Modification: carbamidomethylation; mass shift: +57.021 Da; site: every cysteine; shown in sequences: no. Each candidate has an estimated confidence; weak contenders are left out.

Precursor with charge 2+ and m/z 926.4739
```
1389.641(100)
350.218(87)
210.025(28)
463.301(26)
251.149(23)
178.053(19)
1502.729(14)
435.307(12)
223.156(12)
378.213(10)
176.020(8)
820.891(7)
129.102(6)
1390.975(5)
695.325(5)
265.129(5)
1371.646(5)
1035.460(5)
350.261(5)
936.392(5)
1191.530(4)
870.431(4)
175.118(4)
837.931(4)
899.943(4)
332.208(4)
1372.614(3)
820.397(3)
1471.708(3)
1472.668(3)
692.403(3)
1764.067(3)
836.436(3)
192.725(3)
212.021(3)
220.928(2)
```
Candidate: IVHLPTGVVSECQQER [0.90]
PTMs: only the fixed ones
Elemental formula: C78H130N24O26S
Intensity explained: 71%
Bond coverage: 7 of 15
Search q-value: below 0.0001
Protein's organism: Homo sapiens
Neutral mass: 1850.933 Da
Residues the ladder does not order: I1-V2, P5-T6, G7-V8, S10-E15
Peak identities: 175.118 = y1, 223.156 = internal HL-CO, 251.149 = internal HL, 332.208 = b3-H2O, 350.218 = b3, 435.307 = a4, 463.301 = b4, 695.325 = y12 2+, 820.397 = y14 2+, 936.392 = y7, 1035.460 = y8, 1191.530 = y10, 1371.646 = y12-H2O, 1372.614 = y12-NH3, 1389.641 = y12, 1502.729 = y13

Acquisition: The study covers Homo sapiens and Mus musculus. The protease used was trypsin. Run on Q Exactive.